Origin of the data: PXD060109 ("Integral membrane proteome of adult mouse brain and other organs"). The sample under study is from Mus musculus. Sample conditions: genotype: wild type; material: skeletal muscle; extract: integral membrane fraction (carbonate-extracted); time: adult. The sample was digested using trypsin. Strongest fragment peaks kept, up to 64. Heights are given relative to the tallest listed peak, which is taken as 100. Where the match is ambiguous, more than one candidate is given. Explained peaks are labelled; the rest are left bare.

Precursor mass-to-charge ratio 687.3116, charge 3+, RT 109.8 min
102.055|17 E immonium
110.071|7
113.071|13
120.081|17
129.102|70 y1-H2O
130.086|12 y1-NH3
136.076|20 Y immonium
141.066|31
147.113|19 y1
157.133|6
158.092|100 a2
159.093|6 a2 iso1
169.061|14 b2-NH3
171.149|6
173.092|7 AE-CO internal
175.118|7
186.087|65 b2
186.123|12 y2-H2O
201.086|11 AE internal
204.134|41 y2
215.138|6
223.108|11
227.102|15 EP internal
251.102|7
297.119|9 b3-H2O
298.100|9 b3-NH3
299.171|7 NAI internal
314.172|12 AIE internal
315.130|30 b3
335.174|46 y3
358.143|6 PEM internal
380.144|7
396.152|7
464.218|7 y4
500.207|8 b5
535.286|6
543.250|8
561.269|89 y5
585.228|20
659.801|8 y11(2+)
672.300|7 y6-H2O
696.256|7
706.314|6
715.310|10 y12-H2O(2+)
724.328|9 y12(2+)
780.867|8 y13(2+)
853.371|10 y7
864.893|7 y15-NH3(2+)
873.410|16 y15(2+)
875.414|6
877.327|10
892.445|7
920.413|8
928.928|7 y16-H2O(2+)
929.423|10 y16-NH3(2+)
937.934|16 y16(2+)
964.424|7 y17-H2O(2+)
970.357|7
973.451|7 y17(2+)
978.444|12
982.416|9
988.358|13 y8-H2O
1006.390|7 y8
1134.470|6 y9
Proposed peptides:
1) NAENAIEALKEYEPEMGK, carrying an aluminium ion in place of three protons (+23.958 Da) at an undetermined site: 90%